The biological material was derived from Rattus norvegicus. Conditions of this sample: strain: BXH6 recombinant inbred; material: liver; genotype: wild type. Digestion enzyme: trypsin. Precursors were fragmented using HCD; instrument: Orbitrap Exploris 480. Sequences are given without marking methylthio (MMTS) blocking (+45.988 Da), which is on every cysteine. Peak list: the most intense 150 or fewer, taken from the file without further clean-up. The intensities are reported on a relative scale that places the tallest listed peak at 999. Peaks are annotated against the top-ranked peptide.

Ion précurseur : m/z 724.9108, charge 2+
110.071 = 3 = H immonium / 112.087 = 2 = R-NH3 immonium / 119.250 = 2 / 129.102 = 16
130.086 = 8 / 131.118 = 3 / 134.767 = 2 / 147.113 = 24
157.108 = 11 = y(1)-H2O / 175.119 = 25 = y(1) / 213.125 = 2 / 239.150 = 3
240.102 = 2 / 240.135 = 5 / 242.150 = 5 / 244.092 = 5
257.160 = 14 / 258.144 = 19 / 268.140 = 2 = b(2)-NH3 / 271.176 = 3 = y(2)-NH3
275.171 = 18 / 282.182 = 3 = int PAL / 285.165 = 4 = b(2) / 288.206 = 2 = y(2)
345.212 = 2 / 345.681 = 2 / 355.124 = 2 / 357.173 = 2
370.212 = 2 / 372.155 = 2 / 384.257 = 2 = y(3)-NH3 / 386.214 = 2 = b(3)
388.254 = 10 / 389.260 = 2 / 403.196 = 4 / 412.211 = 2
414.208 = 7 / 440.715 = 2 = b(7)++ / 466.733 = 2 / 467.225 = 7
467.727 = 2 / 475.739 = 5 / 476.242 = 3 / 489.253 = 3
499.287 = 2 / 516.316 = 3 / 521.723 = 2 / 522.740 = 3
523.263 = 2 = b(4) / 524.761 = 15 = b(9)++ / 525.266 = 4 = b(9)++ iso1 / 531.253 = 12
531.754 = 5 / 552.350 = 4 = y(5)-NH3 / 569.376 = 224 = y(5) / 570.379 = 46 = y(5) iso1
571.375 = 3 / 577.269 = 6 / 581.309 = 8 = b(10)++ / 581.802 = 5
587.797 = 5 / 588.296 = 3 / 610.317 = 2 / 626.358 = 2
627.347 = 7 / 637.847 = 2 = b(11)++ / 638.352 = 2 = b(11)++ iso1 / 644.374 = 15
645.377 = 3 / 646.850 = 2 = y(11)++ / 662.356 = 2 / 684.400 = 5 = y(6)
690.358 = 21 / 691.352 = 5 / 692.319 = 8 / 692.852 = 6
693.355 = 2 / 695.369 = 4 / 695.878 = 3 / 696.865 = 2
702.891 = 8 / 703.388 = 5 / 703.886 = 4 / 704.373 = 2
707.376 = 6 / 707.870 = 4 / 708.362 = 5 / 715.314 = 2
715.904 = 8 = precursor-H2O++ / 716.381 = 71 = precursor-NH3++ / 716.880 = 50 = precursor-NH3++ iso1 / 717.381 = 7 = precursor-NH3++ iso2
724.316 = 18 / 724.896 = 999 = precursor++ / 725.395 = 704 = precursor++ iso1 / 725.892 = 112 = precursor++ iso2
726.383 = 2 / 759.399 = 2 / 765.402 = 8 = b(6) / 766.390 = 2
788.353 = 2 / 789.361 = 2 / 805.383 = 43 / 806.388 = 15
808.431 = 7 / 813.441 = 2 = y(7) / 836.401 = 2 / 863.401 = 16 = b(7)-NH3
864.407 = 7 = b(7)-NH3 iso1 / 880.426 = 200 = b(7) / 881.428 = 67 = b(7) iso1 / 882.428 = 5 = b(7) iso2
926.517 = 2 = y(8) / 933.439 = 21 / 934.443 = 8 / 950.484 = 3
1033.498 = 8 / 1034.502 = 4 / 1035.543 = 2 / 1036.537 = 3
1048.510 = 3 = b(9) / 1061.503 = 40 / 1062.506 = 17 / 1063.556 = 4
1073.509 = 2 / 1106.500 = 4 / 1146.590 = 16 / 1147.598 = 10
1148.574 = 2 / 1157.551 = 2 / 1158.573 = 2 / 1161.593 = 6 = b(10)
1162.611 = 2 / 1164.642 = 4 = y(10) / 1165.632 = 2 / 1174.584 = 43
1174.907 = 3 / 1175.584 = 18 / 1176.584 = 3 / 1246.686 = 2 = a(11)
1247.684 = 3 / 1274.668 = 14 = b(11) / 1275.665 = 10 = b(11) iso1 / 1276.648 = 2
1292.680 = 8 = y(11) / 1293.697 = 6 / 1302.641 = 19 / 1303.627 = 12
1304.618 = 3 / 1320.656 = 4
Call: RQTHIEDPALIR 90%
Modified residues: none
Elemental formula: C62H105N21O19
Calculated mass: 1447.7896 Da
Precursor error: +12.1 ppm
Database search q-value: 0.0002
Precursor neutral mass: 1447.807 Da
Stretches of unproven order: P8-A9